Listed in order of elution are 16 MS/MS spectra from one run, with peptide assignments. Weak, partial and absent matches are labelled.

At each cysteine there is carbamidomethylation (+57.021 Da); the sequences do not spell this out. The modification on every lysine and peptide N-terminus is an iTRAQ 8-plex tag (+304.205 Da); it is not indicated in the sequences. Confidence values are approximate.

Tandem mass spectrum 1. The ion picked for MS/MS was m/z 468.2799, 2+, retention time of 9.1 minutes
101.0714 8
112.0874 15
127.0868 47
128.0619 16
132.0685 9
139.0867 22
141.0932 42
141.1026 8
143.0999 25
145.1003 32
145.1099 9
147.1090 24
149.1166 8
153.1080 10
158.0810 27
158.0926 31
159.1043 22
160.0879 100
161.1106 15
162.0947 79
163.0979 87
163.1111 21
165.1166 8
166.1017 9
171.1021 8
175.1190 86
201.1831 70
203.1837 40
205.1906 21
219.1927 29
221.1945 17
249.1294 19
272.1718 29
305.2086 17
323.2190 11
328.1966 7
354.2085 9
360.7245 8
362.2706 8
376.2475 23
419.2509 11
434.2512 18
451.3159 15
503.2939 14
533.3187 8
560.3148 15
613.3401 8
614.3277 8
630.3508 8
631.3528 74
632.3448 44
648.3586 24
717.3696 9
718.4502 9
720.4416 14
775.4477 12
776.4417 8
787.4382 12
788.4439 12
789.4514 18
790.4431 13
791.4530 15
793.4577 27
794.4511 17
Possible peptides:
* ATGGGIR | 35%
Assigned peaks: y1 175.1190; y6 560.3148; b1 376.2475; b5 648.3586; y1-NH3 158.0926; y3-NH3 328.1966; b5-H2O 630.3508; Imm-R-NH3 112.0874

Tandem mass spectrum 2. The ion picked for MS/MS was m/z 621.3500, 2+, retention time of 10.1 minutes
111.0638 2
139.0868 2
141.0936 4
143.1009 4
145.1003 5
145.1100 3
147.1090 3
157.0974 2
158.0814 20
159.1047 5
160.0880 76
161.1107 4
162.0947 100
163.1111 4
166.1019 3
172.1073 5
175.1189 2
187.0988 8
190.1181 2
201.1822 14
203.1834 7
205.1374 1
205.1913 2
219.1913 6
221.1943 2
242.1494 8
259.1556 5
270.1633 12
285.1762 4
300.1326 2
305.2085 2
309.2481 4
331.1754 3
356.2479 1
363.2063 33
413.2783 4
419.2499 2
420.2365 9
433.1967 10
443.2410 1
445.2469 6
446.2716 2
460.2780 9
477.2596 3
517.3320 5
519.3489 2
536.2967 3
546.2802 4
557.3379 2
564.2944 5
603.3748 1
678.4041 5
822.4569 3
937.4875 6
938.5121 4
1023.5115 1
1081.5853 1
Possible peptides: unassigned

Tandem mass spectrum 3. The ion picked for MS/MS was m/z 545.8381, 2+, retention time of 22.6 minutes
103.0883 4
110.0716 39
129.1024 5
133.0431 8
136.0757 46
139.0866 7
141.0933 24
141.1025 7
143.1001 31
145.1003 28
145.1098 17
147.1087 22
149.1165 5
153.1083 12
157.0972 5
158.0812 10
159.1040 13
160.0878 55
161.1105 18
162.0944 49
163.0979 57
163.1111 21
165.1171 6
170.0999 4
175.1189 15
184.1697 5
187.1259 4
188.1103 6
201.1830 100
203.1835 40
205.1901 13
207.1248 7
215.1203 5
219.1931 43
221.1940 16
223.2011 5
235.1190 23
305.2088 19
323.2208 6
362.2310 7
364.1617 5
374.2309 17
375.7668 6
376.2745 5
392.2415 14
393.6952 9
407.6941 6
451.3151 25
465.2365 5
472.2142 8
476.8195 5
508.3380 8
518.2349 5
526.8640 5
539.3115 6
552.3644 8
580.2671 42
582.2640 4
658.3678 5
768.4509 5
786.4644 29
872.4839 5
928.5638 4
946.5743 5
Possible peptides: unknown

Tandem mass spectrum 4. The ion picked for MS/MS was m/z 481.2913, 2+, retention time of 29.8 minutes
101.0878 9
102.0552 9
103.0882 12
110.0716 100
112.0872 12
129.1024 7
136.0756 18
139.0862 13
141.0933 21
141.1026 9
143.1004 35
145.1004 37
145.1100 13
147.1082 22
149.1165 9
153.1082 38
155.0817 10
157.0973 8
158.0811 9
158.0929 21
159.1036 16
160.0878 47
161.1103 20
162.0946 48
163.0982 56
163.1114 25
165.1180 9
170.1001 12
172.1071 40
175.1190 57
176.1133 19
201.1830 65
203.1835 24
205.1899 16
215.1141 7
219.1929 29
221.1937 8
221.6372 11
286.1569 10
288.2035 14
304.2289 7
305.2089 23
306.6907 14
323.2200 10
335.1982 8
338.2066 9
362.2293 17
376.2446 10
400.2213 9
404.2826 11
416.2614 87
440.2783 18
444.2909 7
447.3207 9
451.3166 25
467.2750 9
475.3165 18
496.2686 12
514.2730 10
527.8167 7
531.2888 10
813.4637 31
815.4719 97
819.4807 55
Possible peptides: unidentified

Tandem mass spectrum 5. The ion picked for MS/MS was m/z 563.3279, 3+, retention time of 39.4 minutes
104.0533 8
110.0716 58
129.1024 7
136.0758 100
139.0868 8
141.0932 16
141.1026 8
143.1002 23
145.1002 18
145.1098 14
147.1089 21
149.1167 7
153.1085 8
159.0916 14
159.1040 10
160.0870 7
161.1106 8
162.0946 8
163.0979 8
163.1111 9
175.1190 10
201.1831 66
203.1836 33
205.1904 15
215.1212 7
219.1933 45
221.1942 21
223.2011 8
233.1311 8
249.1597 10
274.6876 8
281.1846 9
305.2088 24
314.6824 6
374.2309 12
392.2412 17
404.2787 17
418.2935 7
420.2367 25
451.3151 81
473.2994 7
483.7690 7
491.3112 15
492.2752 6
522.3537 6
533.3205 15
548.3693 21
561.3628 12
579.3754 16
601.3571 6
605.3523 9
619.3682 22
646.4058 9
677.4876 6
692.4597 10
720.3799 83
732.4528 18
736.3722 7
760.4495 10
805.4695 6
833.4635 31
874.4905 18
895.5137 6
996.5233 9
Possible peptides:
* SVNDLYIQK | 98%
Mass error: -8.7 ppm
Explained intensity: 38%
Cleavages seen: 8 of 8
Assigned peaks: y1 451.3151; y2 579.3754; y3 692.4597; b1 392.2412; b2 491.3112; b3 605.3523; b4 720.3799; b5 833.4635; b6 996.5233; y2-H2O 561.3628; y6-H2O²⁺ 533.3205; b2-H2O 473.2994; a5 805.4695; Imm-Y 136.0758; tag ion 305.2088

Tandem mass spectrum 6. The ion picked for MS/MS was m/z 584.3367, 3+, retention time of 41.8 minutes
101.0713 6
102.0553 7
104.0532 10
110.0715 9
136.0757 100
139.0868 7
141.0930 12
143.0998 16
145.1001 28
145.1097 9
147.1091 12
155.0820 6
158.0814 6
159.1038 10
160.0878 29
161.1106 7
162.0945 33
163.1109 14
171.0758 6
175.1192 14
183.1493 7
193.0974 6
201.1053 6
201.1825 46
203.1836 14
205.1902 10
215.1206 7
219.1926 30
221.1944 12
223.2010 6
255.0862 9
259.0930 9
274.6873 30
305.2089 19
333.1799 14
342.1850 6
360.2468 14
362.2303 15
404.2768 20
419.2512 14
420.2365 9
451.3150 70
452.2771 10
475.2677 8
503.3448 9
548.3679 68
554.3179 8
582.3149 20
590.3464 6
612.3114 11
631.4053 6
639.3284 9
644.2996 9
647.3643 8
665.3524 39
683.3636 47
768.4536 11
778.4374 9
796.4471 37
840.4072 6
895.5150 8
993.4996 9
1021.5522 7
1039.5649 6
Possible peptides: unknown

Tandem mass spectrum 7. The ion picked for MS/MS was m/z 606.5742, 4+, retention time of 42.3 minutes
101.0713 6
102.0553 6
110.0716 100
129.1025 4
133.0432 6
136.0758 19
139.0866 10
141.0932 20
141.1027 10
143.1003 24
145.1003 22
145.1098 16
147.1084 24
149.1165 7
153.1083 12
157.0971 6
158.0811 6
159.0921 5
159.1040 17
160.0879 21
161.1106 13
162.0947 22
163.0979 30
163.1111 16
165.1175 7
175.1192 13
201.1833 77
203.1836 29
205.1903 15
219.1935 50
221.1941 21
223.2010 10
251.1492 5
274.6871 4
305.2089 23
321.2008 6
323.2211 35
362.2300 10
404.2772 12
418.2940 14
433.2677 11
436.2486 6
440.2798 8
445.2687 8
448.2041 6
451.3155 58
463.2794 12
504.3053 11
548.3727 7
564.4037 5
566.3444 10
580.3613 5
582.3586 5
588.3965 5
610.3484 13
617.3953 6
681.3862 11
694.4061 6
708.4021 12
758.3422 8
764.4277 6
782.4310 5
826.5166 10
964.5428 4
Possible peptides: unidentified

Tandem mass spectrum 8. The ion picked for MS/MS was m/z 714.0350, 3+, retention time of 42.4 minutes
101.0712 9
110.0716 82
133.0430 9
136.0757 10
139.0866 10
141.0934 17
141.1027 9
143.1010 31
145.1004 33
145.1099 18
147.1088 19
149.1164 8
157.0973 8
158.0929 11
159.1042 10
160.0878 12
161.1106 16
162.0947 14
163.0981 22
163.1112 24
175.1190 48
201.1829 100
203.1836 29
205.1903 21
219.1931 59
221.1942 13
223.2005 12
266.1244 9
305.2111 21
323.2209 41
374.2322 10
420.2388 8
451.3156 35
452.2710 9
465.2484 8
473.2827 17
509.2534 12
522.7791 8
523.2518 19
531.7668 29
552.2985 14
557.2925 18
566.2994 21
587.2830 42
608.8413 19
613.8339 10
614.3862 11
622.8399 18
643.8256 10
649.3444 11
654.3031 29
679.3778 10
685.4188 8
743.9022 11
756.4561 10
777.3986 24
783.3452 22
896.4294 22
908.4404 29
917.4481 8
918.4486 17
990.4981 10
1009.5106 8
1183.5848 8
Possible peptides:
* CSWASLVEM[Oxidation]AFSK | 40%
Assigned peaks: y1 451.3156; y3 685.4188; y4 756.4561; y7²⁺ 566.2994; y8²⁺ 622.8399; b1 465.2484; b5 896.4294; b6 1009.5106; y7-H2O²⁺ 557.2925; y8-H2O²⁺ 613.8339; Imm-C(cam) 133.0430; tag ion 305.2111

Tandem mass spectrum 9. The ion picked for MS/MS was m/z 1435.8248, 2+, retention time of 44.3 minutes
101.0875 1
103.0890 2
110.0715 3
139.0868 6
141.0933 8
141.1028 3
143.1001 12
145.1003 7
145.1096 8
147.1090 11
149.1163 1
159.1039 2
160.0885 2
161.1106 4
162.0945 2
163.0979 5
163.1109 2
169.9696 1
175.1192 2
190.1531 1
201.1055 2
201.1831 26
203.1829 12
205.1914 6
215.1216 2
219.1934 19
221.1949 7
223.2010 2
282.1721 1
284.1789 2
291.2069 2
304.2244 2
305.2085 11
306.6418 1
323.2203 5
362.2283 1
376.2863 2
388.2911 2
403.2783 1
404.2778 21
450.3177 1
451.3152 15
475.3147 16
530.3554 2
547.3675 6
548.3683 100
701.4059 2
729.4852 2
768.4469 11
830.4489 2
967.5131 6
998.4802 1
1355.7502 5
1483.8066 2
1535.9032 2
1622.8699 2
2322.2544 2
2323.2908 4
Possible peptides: no confident match

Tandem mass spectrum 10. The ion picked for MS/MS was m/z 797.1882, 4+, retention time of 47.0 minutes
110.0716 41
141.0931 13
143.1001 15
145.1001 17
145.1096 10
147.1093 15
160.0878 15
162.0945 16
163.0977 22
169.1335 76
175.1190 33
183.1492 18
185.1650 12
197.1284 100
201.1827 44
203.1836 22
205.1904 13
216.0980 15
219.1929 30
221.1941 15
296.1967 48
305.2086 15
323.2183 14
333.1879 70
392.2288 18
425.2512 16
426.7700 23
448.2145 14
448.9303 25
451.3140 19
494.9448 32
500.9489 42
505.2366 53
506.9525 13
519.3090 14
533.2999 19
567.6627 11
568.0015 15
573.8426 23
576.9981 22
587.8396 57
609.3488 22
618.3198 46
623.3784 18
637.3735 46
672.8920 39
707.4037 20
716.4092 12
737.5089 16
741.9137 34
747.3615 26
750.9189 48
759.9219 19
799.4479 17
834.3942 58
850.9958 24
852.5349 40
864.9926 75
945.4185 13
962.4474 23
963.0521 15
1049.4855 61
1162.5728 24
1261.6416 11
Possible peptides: unassigned

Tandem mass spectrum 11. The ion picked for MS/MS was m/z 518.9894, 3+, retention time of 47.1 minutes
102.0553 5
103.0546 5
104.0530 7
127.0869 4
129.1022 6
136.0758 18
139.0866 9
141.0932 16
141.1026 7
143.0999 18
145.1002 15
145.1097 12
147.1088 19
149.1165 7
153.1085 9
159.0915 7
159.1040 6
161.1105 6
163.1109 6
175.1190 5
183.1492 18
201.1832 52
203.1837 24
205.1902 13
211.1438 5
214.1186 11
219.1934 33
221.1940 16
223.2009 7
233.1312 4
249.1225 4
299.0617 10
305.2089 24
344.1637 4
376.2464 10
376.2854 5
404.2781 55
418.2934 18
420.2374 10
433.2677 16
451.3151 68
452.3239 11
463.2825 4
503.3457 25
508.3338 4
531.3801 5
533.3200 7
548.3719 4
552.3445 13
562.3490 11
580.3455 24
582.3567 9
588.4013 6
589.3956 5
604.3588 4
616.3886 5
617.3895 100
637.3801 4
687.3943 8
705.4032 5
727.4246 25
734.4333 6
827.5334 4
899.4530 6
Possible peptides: no reliable match

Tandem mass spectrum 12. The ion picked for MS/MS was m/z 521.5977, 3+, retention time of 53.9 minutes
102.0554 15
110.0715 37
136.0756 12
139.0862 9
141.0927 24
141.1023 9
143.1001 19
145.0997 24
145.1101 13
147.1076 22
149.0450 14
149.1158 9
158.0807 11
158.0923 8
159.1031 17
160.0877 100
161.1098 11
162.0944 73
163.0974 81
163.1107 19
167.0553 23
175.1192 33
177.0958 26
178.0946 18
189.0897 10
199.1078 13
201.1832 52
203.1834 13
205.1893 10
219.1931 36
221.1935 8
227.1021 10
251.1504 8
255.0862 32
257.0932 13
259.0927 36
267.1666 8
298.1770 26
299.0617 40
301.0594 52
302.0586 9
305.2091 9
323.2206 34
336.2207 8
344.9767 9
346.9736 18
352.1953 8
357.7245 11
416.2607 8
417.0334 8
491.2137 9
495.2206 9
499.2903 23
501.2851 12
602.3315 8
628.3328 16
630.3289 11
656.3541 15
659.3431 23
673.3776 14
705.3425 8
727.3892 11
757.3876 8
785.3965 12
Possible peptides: no confident match

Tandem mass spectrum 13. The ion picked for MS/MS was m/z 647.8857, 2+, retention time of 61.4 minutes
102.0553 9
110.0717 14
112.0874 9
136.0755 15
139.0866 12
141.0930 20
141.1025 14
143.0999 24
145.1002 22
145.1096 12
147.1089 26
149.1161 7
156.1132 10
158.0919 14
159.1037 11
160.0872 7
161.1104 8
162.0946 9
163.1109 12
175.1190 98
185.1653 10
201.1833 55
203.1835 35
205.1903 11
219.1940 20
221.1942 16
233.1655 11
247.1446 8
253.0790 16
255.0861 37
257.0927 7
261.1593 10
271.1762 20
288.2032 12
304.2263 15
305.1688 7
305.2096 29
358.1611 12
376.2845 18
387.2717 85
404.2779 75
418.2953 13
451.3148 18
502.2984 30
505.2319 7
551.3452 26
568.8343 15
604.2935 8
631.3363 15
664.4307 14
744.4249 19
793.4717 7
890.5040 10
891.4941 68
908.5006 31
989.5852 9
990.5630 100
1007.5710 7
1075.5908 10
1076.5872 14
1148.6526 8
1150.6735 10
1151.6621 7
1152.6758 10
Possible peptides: no peptide assigned

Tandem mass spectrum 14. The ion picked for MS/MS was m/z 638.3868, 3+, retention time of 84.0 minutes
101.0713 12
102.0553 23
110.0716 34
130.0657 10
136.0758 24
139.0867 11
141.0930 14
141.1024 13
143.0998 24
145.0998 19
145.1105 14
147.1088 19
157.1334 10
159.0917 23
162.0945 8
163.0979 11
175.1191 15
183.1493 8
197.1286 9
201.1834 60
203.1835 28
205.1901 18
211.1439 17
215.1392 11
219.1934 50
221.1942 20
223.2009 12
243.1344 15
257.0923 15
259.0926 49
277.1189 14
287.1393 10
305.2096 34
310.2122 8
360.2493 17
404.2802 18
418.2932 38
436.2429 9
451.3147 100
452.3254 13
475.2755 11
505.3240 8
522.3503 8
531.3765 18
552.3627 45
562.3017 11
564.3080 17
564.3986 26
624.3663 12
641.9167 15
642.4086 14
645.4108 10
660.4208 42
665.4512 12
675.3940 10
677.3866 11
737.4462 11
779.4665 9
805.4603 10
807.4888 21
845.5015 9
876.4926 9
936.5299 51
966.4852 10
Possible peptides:
* LLEFELAQLTK | 95%
Mass error: -5.7 ppm
Explained intensity: 33%
Cleavages seen: 8 of 10
Assigned peaks: y1 451.3147; y2 552.3627; y3 665.4512; b1 418.2932; b2 531.3765; b3 660.4208; b4 807.4888; b5 936.5299; b3-H2O 642.4086; Imm-Q 101.0713; Imm-E 102.0553; tag ion 305.2096

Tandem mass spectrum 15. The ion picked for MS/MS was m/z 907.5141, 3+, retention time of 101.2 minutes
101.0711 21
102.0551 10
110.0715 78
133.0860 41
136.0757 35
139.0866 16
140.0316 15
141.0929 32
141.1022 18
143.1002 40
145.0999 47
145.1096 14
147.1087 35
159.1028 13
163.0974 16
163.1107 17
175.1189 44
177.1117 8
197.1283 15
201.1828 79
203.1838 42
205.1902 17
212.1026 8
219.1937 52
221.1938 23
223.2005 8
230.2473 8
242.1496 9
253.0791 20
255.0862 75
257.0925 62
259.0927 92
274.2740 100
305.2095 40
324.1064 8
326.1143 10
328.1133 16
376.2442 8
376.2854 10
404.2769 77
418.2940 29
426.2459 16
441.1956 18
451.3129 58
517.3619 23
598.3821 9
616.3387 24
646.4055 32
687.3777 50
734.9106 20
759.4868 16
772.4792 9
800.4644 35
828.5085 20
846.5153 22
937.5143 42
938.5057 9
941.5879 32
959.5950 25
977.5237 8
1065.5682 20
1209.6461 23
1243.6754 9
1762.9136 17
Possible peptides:
* VLELSIPASAEQIQHLAGAIAER | 99%
Mass error: +1.1 ppm
Explained intensity: 34%
Cleavages seen: 12 of 22
Assigned peaks: y1 175.1189; y6 616.3387; y7 687.3777; y8 800.4644; y9 937.5143; y10 1065.5682; b1 404.2769; b2 517.3619; b3 646.4055; b4 759.4868; b5 846.5153; b6 959.5950; b5-H2O 828.5085; b6-H2O 941.5879; a1 376.2854; internal LAG 242.1496; Imm-Q 101.0711; Imm-E 102.0551; Imm-H 110.0715; tag ion 305.2095

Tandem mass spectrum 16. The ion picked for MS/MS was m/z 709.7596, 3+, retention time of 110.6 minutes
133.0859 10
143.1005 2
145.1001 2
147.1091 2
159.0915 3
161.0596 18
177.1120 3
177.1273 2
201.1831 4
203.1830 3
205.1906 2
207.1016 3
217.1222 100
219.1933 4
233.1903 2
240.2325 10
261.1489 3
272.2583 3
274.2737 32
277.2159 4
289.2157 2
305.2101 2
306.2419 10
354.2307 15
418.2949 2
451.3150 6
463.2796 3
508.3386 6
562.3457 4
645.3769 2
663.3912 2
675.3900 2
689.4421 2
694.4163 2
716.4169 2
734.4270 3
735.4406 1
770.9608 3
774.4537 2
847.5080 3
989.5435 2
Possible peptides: unknown

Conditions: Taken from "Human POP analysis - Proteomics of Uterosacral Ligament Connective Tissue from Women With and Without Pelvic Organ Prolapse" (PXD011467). This one is from Homo sapiens. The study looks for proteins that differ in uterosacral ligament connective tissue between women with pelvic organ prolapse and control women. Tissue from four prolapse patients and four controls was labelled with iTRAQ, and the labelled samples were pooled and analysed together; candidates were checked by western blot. Conditions of this sample: material: uterosacral ligament connective tissue. Digestion of the proteins employed trypsin. What were the spectra measured on? Q Exactive.